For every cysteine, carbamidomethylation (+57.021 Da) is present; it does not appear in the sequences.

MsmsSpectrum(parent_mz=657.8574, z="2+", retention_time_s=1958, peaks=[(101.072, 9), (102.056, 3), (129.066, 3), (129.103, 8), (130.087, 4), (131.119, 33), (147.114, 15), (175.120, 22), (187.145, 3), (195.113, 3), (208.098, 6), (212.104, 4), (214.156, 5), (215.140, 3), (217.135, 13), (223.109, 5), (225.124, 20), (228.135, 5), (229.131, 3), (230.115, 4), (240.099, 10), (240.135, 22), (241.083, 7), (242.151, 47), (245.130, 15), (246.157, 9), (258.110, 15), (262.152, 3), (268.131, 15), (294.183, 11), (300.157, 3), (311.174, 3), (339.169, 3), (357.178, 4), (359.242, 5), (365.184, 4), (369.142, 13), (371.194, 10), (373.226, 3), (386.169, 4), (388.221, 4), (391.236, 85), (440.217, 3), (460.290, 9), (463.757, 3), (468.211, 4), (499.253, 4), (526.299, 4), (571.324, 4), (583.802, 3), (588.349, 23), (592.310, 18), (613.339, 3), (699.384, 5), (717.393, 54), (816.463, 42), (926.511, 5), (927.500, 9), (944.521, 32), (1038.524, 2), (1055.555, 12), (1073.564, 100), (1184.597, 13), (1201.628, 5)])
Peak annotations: 1073.564 y9 | 717.393 y6 | 242.151 b2 | 816.463 y7 | 944.521 y8 | 588.349 y5 | 175.120 y1 | 225.124 b2-NH3 | 592.310 y10-H2O++ | 258.110 int QE | 1184.597 y10-NH3 | 1055.555 y9-H2O | 371.194 b3 | 240.099 int QE-H2O | 101.072 immonium Q | 927.500 y8-NH3 | 460.290 y4 | 246.157 y2 | 228.135 int QV | 699.384 y6-H2O | 359.242 y3 | 1201.628 y10 | 926.511 y8-H2O | 214.156 a2 | 230.115 int QT | 386.169 int QEQ | 499.253 b4 | 357.178 int EQV | 212.104 int QT-H2O | 571.324 y5-NH3 | 102.056 immonium E | 463.757 y8-H2O++ | 187.145 int TL-CO | 339.169 int EQV-H2O | 215.140 int TL | 229.131 y2-NH3
Shortlist:
- IQEQVQ(deam)QTLAR - almost certain
Modifications: deamidation on Q6
Backbone bonds with an ion: 10 of 10
Protein match: Plakophilin-2 (PKP2, Q99959)
Residues: 56-66
Neutral mass: 1313.700 Da
Order not shown by the fragments: none

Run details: Organism of origin: Homo sapiens. Recorded for this sample: clinical group: histologically normal; time: adult; material: heart; extract: basic reversed-phase peptide fractionation; method: basic reversed-phase fractionation, LTQ Orbitrap Velos; fraction: 15. Digestion was done with trypsin. These are HCD spectra.